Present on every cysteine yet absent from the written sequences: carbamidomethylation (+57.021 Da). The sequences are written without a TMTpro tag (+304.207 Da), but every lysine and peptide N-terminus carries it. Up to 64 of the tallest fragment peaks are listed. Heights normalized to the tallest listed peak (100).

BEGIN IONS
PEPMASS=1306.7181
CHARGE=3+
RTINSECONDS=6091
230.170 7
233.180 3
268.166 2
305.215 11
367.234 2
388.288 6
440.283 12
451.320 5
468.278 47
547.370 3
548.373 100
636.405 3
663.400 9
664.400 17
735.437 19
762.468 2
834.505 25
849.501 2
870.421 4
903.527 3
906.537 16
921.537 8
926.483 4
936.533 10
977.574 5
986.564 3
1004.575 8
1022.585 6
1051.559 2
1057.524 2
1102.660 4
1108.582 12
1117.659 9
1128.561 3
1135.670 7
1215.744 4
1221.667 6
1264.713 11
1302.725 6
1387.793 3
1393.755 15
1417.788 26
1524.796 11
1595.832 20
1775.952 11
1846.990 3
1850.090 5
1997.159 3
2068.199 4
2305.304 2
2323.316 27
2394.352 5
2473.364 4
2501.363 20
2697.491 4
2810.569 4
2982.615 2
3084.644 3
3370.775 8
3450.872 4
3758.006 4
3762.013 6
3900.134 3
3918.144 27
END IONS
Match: YPVAVSTLEEMAPGTAFKPVIGDSSVDPK (prob. 99%)
Mods: only the fixed ones; Calculated monoisotopic mass: 3917.1318 Da; From protein: 2-oxoadipate dehydrogenase complex component E1 (Dhtkd1, Q4KLP0)
What each peak is: internal PVA = 268.166; whole tag = 305.215; internal PVAV = 367.234; a1 = 440.283; y1 = 451.320; b1 = 468.278; y2 = 548.373; a3 = 636.405; y3 = 663.400; b3 = 664.400; b4 = 735.437; y4 = 762.468; b5 = 834.505; y5 = 849.501; b6-H2O = 903.527; internal PGTAFK = 906.537; b6 = 921.537; y6 = 936.533; b7-H2O = 1004.575; b7 = 1022.585; y7 = 1051.559; y8 = 1108.582; b8-H2O = 1117.659; b8 = 1135.670; y9 = 1221.667; b9 = 1264.713; y10-H2O = 1302.725; b10 = 1393.755; y11 = 1417.788; b11 = 1524.796; b12 = 1595.832; y12 = 1850.090; y13 = 1997.159; y14 = 2068.199; y17-H2O = 2305.304; y17 = 2323.316; y18 = 2394.352; a18 = 2473.364; b18 = 2501.363; b20 = 2697.491; b21 = 2810.569; b23 = 2982.615; y24 = 3084.644; b27 = 3370.775; y28 = 3450.872; precursor = 3918.144

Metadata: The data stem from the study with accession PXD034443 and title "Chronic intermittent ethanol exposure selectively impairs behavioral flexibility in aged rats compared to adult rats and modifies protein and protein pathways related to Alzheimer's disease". Derived from Rattus norvegicus. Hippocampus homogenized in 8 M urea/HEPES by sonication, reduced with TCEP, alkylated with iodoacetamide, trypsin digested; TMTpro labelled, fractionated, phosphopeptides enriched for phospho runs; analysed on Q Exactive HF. Experimental condition: material: hippocampus; time: young adult (8 weeks old at start); tmt mix: ethanol gavage and water gavage rats; fraction: 7. The digest was prepared with trypsin. The measurements were made on Q Exactive HF.